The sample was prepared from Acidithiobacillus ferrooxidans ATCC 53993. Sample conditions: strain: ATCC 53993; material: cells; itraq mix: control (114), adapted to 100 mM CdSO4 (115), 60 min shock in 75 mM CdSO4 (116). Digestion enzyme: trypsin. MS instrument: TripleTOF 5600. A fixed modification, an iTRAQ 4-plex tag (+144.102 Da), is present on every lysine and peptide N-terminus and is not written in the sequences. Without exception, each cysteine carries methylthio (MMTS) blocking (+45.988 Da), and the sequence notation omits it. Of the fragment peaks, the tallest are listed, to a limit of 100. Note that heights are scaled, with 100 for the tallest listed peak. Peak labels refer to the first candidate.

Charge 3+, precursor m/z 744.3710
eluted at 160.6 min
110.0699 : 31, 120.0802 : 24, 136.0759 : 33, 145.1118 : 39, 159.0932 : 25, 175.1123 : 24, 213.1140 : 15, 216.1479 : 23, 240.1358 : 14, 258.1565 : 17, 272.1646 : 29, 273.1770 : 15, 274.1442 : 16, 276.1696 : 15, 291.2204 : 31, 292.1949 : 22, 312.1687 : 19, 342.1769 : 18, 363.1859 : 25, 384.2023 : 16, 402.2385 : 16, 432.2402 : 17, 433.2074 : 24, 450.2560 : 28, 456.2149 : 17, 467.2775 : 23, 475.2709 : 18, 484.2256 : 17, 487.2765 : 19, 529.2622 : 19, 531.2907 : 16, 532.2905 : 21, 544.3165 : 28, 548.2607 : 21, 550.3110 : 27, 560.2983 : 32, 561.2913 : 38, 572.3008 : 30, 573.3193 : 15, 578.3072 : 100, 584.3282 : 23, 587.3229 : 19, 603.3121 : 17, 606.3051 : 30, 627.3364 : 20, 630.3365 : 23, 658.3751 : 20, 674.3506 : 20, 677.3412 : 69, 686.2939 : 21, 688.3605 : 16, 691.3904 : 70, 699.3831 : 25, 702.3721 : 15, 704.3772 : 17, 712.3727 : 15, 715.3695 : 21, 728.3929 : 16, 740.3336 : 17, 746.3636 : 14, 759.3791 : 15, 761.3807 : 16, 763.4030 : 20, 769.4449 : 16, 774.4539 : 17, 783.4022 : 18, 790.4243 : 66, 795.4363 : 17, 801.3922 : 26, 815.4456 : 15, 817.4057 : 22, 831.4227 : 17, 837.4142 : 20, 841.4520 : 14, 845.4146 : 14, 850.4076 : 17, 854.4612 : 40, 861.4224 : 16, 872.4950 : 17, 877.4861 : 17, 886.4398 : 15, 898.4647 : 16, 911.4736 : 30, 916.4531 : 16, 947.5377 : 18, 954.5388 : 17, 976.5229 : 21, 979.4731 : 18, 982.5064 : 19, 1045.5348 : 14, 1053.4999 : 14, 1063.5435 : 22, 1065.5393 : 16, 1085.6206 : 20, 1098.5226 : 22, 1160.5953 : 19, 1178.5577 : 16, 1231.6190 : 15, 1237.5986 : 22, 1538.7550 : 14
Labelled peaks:
578.3072 b(4)
691.3904 b(5)
677.3412 y(6)
790.4243 y(7)
854.4612 b(6)
136.0759 Imm-Y
560.2983 b(4)-H2O
606.3051 y(5)
911.4736 b(7)
550.3110 a(4)
159.0932 Imm-W
120.0802 Imm-F
216.1479 b(1)
1063.5435 y(9)
1237.5986 b(11)-H2O
837.4142 b(6)-NH3
674.3506 b(5)-NH3
982.5064 b(8)
432.2402 b(3)-H2O
258.1565 y(2)-H2O
1178.5577 y(10)
276.1696 y(2)
1045.5348 y(9)-H2O
Sequence: AFSQIYGAADSWLAAQMTR (almost certain)
Formula: C97[13C]3H151N26[15N]O29S | Calculated monoisotopic mass: 2230.0963 Da | Error: -2.3 ppm | Intensity explained: 33% | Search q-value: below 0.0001 | Order not shown by the fragments: F2-Q4, S11-W12, A15-M17, T18-R19